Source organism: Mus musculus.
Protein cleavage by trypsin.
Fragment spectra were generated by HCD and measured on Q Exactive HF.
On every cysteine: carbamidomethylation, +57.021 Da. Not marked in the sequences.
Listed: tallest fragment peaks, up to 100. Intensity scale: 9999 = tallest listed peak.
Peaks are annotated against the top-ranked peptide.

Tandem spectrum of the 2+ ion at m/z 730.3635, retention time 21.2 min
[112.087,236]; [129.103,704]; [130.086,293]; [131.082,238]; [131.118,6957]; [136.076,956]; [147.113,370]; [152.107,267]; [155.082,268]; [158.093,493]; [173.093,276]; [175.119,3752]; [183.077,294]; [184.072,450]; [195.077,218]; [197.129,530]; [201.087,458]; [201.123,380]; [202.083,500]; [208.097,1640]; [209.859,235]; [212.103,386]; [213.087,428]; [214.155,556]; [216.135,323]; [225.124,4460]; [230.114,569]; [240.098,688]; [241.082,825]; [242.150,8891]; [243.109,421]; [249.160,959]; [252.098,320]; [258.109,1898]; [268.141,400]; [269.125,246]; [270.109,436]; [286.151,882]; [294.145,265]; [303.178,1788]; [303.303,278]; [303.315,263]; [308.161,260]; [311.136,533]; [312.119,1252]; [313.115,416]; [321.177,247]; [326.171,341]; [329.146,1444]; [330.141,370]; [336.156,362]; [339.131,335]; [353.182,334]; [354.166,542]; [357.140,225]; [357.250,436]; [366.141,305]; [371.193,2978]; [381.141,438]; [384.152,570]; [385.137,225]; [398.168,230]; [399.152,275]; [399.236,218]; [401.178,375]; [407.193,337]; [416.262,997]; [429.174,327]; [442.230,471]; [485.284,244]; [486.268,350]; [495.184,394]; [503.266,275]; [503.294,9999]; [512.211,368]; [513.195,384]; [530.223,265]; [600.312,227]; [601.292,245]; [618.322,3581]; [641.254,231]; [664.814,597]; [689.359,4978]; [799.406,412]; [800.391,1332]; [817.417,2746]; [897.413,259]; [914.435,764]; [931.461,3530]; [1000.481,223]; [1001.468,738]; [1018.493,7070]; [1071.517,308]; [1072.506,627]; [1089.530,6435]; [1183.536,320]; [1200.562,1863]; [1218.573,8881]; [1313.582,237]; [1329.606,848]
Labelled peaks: 175.119 = y_1 +R; 303.178 = y_2 +Q; 416.262 = y_3 +L; 503.294 = y_4 +S; 618.322 = y_5 +D; 689.359 = y_6 +A; 817.417 = y_7 +Q; 931.461 = y_8 +N; 1018.493 = y_9 +S; 1089.530 = y_10 +A; 1218.573 = y_11 +E; 242.150 = b_2 +LQ; 371.193 = b_3 +E; 442.230 = b_4 +A; 158.093 = y_1-NH3; 286.151 = y_2-NH3; 399.236 = y_3-NH3; 485.284 = y_4-H2O; 486.268 = y_4-NH3; 600.312 = y_5-H2O; 601.292 = y_5-NH3; 799.406 = y_7-H2O; 800.391 = y_7-NH3; 914.435 = y_8-NH3; 1000.481 = y_9-H2O; 1001.468 = y_9-NH3; 1071.517 = y_10-H2O; 1072.506 = y_10-NH3; 1200.562 = y_11-H2O; 1329.606 = y_12-NH3; 664.814 = y_12-H2O²⁺; 225.124 = b_2-NH3; 353.182 = b_3-H2O; 354.166 = b_3-NH3; 214.155 = a_2; 173.093 = int. EA-CO; 183.077 = int. EA-H2O; 184.072 = int. SN-H2O; 201.087 = int. EA; 201.123 = int. SL; 202.083 = int. SN; 230.114 = int. QE-CO; 240.098 = int. QE-H2O; 243.109 = int. NQ; 258.109 = int. QE; 311.136 = int. QEA-H2O; 329.146 = int. QEA; 330.141 = int. SNQ; 401.178 = int. ASNQ; 429.174 = int. NQAD; 112.087 = imm. R-NH3
Peptide call: LQEASNQADSLQR
Reliability: very strong
Molecular formula: C58H98N20O24; Cleavages seen: 11 of 12; From protein: Ciliary rootlet coiled-coil protein 2 (Crocc2, F6XLV1); Location: 1281-1293; Taxon: Mus musculus; Measured neutral mass: 1458.712 Da; Order not shown by the fragments: L1-Q2